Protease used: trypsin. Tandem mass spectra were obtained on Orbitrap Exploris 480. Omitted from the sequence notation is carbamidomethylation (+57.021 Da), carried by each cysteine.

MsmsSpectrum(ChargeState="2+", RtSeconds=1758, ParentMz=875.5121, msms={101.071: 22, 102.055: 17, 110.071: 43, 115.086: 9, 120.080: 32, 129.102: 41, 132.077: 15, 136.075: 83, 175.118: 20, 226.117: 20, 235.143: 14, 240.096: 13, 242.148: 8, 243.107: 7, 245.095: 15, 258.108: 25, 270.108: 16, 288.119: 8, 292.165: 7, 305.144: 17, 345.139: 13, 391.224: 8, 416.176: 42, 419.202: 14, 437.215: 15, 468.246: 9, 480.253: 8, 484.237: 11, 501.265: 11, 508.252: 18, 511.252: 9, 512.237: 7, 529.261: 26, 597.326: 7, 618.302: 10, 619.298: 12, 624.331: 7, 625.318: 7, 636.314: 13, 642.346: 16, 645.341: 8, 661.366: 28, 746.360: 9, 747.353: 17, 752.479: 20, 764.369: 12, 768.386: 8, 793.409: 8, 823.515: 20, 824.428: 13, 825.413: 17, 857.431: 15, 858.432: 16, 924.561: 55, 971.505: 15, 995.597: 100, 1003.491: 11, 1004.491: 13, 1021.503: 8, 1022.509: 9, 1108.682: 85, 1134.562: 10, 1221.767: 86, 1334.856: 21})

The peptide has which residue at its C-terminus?
R = arginine.

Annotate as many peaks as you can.
995.597 → y9
1221.767 → y11
1108.682 → y10
924.561 → y8
110.071 → imm. H
416.176 → b4
529.261 → b5
258.108 → int(EQ)
101.071 → imm. Q
1334.856 → y12
175.118 → y1
823.515 → y7
752.479 → y6
102.055 → imm. E
270.108 → b3-18
642.346 → b6
240.096 → int(EQ-18)
345.139 → int(SEQ)
501.265 → a5
511.252 → b5-18
288.119 → b3
242.148 → int(QI)
624.331 → b6-18
512.237 → b5-17
625.318 → b6-17

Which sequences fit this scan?
ASEQILLATAHTLLLR (prob. 0.99)

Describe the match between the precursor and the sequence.
Calculated m/z 875.5147 implies an error of -3.0 ppm.

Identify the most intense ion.
mz=995.597; ion=y9; description=the last 9 residues (ATAHTLLLR), charge 1+

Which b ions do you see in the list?
b3, b4, b5 and b6.